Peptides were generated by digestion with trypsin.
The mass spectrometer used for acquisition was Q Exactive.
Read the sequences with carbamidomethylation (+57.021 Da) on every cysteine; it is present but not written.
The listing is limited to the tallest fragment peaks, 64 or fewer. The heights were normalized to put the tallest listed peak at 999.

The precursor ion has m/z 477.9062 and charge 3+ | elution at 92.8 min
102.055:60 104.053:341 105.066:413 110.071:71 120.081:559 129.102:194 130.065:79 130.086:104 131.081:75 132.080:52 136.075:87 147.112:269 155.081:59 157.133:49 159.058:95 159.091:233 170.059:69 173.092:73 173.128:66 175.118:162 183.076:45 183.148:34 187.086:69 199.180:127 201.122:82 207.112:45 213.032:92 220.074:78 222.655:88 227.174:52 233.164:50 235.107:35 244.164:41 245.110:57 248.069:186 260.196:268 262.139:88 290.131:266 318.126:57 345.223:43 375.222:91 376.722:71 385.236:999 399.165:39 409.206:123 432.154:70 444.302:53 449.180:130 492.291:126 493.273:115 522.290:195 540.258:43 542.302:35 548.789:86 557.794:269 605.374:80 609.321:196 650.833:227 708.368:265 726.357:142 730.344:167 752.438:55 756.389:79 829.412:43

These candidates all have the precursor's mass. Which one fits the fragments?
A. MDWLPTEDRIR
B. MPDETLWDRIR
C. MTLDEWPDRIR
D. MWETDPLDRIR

Answer: D, MWETDPLDRIR. Counting the matched b and y ions gives 4 for A, 4 for B, 4 for C and 8 for D.

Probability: 99%
Peak labels:
immonium E 102.055
immonium M 104.053
immonium W 159.091
y1 175.118
y3++ 222.655
a2 290.131
b2 318.126
y6-NH3++ 376.722
y6++ 385.236
y3 444.302
y8++ 493.273
y4-NH3 542.302
y9-H2O++ 548.789
y9++ 557.794
y10++ 650.833
y6-NH3 752.438
Probable second peptide in the scan: EAFSLFDK (2+), giving y1 147.112, y2 262.139, y3 409.206, y4 522.290, y5 609.321, y6 756.389